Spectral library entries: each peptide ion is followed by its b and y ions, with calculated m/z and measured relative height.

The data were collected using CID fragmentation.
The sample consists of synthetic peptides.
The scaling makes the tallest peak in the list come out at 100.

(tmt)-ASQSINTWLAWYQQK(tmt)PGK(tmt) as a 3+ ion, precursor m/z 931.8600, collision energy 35
301.207[4] <b1>, 376.276[16] <y1>, 388.239[4] <b2>, 433.297[5] <y2>, 444.308[5] <y4++>, 508.337[7] <y5++>, 516.298[4] <b3>, 530.350[53] <y3>, 572.366[8] <y6++>, 603.330[6] <b4>,
653.898[15] <y7++>, 716.414[11] <b5>, 746.937[18] <y8++>, 782.456[24] <y9++>, 830.457[9] <b6>, 838.998[15] <y10++>, 887.608[34] <y4>, 982.562[4] <y12++>, 1015.666[11] <y5>, 1039.583[9] <y13++>,
1096.125[6] <y14++>, 1117.584[12] <b8>, 1132.615[100] <b15++>, 1139.641[8] <y15++>, 1143.725[13] <y6>, 1181.141[2] <b16++>, 1209.652[7] <b17++>, 1230.668[16] <b9>, 1247.186[6] <y17++>, 1301.705[27] <b10>,
1306.788[13] <y7>, 1487.784[14] <b11>, 1492.868[8] <y8>, 1563.905[5] <y9>, 1650.848[2] <b12>, 1676.989[2] <y10>, 1778.906[2] <b13>

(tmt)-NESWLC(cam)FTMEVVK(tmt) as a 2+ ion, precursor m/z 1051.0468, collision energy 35
344.213[8] <b1>, 376.276[47] <y1>, 468.275[1] <y6++>, 473.256[32] <b2>, 475.344[53] <y2>, 541.810[9] <y7++>, 560.288[36] <b3>, 574.413[36] <y3>, 621.825[2] <y8++>, 678.367[13] <y9++>,
703.455[28] <y4>, 746.367[94] <b4>, 771.406[5] <y10++>, 834.496[30] <y5>, 859.451[73] <b5>, 879.444[5] <y12++>, 935.543[52] <y6>, 1019.482[100] <b6>, 1082.612[55] <y7>, 1166.550[39] <b7>,
1242.642[78] <y8>, 1267.598[27] <b8>, 1355.726[65] <y9>, 1398.638[17] <b9>, 1527.681[45] <b10>, 1541.806[19] <y10>, 1626.749[17] <b11>, 1628.838[32] <y11>, 1725.818[21] <b12>, 1757.880[14] <y12>

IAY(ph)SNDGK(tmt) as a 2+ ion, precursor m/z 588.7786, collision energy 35
185.128[5] <b2>, 331.687[12] <y4++>, 375.203[2] <y5++>, 376.276[27] <y1>, 428.158[52] <b3>, 433.297[100] <y2>, 496.718[16] <y6++>, 515.190[22] <b4>, 532.237[31] <y7++>, 548.324[58] <y3>,
629.233[14] <b5>, 662.367[33] <y4>, 744.260[35] <b6>, 749.399[67] <y5>, 801.281[4] <b7>, 992.429[34] <y6>, 1063.466[2] <y7>

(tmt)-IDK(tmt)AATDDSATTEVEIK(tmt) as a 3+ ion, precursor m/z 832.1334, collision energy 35
343.254[4] <b1>, 359.239[6] <y4++>, 376.276[54] <y1>, 408.273[4] <b3++>, 443.792[10] <b4++>, 458.281[52] <b2>, 474.284[4] <y6++>, 479.310[10] <b5++>, 489.360[31] <y2>, 524.808[2] <y7++>,
529.834[6] <b6++>, 560.327[4] <y8++>, 587.348[77] <b7++>, 603.843[6] <y9++>, 618.402[42] <y3>, 644.861[100] <b8++>, 661.356[15] <y10++>, 688.377[15] <b9++>, 717.471[48] <y4>, 718.870[38] <y11++>,
723.896[46] <b10++>, 769.393[15] <y12++>, 774.419[29] <b11++>, 804.912[67] <y13++>, 815.539[35] <b3>, 846.513[15] <y5>, 886.576[4] <b4>, 889.465[71] <b13++>, 938.999[42] <b14++>, 947.561[27] <y6>,
957.613[6] <b5>, 1003.520[56] <b15++>, 1019.059[15] <y15++>, 1048.609[23] <y7>, 1060.062[25] <b16++>, 1076.573[21] <y16++>, 1119.646[10] <y8>, 1173.688[4] <b7>, 1206.678[27] <y9>, 1288.715[8] <b8>,
1321.705[12] <y10>, 1375.747[4] <b9>, 1436.732[4] <y11>, 1446.784[4] <b10>

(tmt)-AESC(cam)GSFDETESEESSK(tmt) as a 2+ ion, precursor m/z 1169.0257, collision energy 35
376.276[7] <y1>, 430.250[12] <b2>, 463.308[8] <y2>, 517.282[6] <b3>, 550.340[23] <y3>, 677.313[10] <b4>, 679.382[19] <y4>, 734.334[7] <b5>, 808.425[7] <y5>, 821.366[14] <b6>,
895.457[40] <y6>, 968.435[12] <b7>, 1018.926[1] <y16++>, 1024.500[13] <y7>, 1083.461[100] <b8>, 1125.547[27] <y8>, 1212.504[19] <b9>, 1254.590[57] <y9>, 1313.552[6] <b10>, 1369.617[19] <y10>,
1442.594[20] <b11>, 1516.685[11] <y11>, 1529.626[5] <b12>, 1603.717[5] <y12>, 1658.669[11] <b13>, 1660.739[12] <y13>, 1787.712[15] <b14>, 1820.769[4] <y14>, 1874.744[4] <b15>, 1907.801[12] <y15>,
1961.776[3] <b16>